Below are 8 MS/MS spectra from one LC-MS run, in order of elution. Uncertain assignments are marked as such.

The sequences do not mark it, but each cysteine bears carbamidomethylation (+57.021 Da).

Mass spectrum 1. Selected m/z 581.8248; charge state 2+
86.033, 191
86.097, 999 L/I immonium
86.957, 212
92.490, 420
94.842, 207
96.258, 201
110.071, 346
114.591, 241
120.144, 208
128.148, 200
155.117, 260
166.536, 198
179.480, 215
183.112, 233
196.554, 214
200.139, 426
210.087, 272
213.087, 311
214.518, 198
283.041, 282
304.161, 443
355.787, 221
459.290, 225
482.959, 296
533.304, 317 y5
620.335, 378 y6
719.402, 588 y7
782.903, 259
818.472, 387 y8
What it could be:
  ASSVVVSGTSIR, probability 90%

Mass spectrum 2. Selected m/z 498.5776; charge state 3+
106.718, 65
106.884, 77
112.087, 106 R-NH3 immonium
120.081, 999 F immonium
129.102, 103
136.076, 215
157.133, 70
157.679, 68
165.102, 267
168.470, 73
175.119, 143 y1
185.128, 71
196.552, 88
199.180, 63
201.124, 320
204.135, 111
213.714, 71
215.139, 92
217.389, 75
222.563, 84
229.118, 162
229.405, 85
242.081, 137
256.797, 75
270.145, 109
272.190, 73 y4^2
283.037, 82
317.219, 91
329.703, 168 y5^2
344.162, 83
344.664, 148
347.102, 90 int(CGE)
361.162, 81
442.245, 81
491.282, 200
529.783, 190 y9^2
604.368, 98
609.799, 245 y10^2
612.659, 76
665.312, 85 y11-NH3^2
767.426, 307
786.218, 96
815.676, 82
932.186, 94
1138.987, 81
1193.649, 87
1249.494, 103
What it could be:
  FQCGEVDDVLRR, probability 90%

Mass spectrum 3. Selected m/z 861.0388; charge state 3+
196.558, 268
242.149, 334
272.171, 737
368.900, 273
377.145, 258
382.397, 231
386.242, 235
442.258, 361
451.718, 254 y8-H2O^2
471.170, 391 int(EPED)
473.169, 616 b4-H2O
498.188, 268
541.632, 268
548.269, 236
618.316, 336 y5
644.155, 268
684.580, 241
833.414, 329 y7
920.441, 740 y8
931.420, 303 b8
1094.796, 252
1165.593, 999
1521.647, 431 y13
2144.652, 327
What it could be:
  [Acetyl]-MDTTQAQLEPEDEMSSQQEVSR, probability 60%

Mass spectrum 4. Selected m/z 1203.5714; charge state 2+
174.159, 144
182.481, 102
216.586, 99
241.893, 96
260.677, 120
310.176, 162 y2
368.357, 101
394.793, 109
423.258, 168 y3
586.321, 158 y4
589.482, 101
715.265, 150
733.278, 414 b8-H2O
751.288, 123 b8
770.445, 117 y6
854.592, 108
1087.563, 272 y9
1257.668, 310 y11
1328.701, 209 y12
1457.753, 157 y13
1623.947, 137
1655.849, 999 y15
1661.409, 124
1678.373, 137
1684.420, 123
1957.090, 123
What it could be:
  GFGDSTGEPTEAGLTTDALYLYK, probability 90%

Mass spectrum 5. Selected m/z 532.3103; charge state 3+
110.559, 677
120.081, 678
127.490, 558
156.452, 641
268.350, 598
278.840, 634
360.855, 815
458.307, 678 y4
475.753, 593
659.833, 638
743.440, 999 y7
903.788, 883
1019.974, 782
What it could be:
  TGAIVDVPVGVELLGR, probability 60%

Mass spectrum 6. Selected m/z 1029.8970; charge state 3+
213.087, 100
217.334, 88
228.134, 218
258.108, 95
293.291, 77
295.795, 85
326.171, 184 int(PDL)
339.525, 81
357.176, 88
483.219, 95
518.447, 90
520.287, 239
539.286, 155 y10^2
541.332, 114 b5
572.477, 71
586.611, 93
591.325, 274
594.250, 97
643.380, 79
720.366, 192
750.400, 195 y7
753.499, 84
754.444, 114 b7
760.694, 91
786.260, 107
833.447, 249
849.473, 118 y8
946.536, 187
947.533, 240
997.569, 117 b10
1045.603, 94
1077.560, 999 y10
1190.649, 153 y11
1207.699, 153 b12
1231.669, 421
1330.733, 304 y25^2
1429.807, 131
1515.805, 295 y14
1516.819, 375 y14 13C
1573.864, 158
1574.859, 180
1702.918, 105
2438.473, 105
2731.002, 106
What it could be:
  KADIINVVSGPITYTPDLLPMVGPHQGVR, probability 90%

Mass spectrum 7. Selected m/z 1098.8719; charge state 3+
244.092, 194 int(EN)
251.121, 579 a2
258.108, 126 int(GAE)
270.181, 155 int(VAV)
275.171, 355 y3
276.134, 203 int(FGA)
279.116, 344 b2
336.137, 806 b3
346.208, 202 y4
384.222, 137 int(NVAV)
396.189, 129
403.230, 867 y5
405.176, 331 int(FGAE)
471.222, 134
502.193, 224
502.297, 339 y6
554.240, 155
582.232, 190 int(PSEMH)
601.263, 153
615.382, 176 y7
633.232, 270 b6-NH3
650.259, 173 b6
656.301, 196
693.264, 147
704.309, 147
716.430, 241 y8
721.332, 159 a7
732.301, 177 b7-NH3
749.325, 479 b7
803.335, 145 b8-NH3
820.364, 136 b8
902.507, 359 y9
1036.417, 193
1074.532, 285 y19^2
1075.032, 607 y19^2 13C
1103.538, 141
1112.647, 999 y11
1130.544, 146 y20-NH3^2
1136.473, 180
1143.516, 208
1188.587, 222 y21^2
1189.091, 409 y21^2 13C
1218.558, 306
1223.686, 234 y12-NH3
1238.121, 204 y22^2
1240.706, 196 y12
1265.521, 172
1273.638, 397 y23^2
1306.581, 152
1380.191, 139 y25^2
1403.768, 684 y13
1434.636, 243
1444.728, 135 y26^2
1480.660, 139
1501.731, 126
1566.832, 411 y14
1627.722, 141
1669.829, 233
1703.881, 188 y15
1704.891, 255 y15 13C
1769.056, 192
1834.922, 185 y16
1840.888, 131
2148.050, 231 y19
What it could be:
  MFGAENVAVVEPSEMHYYQPIWTLVGAGAK, probability 99%

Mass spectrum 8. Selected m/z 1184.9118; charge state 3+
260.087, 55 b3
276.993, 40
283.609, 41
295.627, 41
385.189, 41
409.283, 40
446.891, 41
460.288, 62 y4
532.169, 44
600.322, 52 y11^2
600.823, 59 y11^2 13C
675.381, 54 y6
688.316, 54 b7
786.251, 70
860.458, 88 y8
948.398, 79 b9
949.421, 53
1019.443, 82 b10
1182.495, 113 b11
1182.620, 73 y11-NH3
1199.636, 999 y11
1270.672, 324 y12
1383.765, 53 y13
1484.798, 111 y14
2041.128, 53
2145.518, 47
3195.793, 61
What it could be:
  SGDISDLMEAYGSLDNVAMVTLAPELANSQSVVR, probability 90%

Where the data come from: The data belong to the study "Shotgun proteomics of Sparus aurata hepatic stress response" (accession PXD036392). In terms of species, the sample is from Sparus aurata. Experimental condition: material: liver; trial: overcrowding; time: 54 days. Enzyme used for proteolysis: trypsin. Instrument | Q Exactive.